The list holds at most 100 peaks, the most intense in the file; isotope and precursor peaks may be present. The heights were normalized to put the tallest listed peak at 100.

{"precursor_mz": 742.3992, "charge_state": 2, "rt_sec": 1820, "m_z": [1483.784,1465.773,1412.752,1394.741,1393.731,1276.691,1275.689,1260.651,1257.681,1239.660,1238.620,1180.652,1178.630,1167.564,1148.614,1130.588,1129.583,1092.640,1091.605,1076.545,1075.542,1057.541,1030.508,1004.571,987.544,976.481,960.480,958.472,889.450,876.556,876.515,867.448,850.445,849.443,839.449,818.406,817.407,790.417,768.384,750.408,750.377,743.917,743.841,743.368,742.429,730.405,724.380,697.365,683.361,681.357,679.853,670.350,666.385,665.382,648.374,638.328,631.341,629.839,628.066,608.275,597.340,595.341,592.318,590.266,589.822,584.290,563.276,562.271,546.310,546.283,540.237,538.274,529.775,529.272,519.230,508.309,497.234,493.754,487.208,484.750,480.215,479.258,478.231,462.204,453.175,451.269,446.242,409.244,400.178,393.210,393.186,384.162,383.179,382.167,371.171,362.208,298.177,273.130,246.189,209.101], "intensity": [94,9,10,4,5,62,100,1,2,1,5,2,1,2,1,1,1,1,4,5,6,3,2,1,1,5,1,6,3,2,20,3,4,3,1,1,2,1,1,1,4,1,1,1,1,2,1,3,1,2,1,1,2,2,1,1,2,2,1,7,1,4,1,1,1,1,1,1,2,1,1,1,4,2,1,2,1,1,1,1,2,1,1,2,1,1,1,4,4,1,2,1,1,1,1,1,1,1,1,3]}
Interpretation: AHPSSQPLASVYVK
Est. probability: 99%
Precursor error: +0.5 ppm | Share of listed intensity explained: 79% | Bond coverage: 10 of 13 | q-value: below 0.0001 | Observed mass: 1482.784 Da | Stretches of unproven order: P7-A9, V13-K14
Explained peaks:
- y12+, 1275.689
- precursor+, 1483.784
- y12+ M+1, 1276.691
- y8+, 876.515
- y13+, 1412.752
- b6+, 608.275
- b10-H2O+, 958.472
- b11+, 1075.542
- b10+, 976.481
- b12+, 1238.620
- b11+ M+1, 1076.545
- y10+, 1091.605
- y5+, 595.341
- PSSQ internal, 400.178
- y3+, 409.244
- b9+, 889.450
- b2+, 209.101
- b11-H2O+, 1057.541
- b11-H2O++, 529.272
- y4+, 508.309
- b5-H2O+, 462.204
- b4+, 393.186
- y10++, 546.310
- y12-H2O+, 1257.681
- b5+, 480.215
- y12-NH3++, 629.839
- PLASVY internal, 631.341
- y9+, 1004.571
- b6-H2O+, 590.266
- y11++, 589.822
- VYV internal, 362.208
- PSSQP internal, 497.234
- b11++, 538.274
- y9-NH3+, 987.544
- y11+, 1178.630
- y6-H2O+, 648.374

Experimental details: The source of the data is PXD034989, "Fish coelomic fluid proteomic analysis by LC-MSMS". Digestion was done with trypsin. Instrument of acquisition: timsTOF Pro.